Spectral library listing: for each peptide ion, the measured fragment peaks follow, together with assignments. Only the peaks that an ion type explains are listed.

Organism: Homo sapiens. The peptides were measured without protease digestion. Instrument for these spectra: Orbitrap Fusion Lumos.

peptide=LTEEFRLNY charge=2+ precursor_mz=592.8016
120.081, 3.3 "imm F"
136.076, 7.8 "imm Y"
182.082, 7.4 "y1"
187.145, 18.2 "a2"
197.129, 7.0 "b2-18"
200.140, 9.5 "LN-28 internal"
203.103, 2.8 "TE-28 internal"
215.140, 13.0 "b2"
228.135, 4.4 "LN internal"
231.098, 4.4 "TE internal"
296.125, 2.0 "y2"
326.172, 5.0 "b3-18"
565.311, 5.2 "y4"
712.381, 23.5 "y5"
776.398, 5.2 "b6"
841.423, 36.9 "y6"
861.486, 2.0 "a7"
889.481, 3.5 "b7"
952.456, 7.3 "y7-18"
970.466, 100.0 "y7"
1003.524, 4.5 "b8"
1053.503, 6.7 "y8-18"
1071.513, 55.6 "y8"
Confidence: 99%